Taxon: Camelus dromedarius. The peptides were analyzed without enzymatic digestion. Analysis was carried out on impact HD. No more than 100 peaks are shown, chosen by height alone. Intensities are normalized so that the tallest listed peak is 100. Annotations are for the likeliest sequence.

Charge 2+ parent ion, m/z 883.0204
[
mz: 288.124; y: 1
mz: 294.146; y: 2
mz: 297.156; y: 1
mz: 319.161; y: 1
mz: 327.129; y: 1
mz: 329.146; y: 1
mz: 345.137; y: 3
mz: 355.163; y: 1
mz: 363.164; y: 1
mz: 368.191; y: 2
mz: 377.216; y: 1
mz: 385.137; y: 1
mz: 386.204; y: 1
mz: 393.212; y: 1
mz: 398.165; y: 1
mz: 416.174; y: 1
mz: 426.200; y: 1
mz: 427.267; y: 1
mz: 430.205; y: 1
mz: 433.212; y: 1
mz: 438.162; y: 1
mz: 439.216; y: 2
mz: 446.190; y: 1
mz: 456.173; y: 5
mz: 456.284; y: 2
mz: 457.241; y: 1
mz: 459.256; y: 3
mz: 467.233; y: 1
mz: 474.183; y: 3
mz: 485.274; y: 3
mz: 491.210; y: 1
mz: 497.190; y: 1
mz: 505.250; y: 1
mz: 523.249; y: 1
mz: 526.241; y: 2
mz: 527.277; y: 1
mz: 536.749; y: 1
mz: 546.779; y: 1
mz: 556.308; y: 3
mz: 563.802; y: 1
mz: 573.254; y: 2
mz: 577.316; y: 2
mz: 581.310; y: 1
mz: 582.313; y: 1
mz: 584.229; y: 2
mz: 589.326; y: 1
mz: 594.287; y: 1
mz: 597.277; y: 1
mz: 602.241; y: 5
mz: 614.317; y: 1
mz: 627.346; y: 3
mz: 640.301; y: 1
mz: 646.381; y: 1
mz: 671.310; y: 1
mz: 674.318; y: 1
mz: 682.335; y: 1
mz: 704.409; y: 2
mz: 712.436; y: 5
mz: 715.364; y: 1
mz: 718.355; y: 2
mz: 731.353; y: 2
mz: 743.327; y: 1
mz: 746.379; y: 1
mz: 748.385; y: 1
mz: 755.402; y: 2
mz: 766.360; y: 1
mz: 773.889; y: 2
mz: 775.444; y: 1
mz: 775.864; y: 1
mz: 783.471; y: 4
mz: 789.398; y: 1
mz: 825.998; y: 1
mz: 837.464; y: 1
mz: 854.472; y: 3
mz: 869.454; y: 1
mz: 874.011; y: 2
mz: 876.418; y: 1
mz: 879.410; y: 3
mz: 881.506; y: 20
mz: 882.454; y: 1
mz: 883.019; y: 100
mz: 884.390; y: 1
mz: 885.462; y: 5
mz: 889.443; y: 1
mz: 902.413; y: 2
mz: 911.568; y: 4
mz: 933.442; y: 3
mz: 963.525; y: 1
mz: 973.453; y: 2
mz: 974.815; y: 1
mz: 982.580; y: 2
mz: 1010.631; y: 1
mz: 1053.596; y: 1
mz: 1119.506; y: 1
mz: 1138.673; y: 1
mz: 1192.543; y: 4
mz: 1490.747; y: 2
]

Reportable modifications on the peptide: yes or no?
No modifications to list.

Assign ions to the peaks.
712.436 y6, 783.471 y7 +A, 911.568 y8 +K, 456.284 y8²⁺, 1010.631 y9 +V, 1138.673 y10 +Q, 386.204 b4, 485.274 b5 +V, 556.308 b6 +A, 627.346 b7 +A, 755.402 b8 +Q, 854.472 b9 +V, 982.580 b10 +K, 1053.596 b11 +A, 368.191 b4-H2O, 874.011 precursor-H2O²⁺, 883.019 precursor²⁺, 427.267 internal AQVK

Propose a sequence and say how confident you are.
AGKEVAAQVKAPLVLRD - very strong